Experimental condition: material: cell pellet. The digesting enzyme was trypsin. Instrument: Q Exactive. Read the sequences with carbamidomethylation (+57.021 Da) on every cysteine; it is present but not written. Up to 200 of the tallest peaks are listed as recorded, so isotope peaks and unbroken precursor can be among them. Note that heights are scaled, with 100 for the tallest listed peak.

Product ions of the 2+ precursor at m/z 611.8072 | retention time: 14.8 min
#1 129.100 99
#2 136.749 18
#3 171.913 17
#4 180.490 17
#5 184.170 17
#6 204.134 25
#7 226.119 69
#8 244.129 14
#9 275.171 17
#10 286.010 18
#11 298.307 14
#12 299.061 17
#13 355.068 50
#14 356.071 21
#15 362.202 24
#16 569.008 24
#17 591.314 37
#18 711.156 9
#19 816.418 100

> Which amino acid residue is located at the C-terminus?
The residue is lysine (K).

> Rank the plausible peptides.
KDYPQTQSAGK [confident]

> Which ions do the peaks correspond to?
204.13 [y2] | 226.12 [b2-H2O] | 244.13 [b2] | 275.17 [y3] | 362.20 [y4] | 591.31 [y6] | 816.42 [y8]

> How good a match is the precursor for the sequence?
Taking 611.8068 as the calculated m/z, the error equals +0.7 ppm.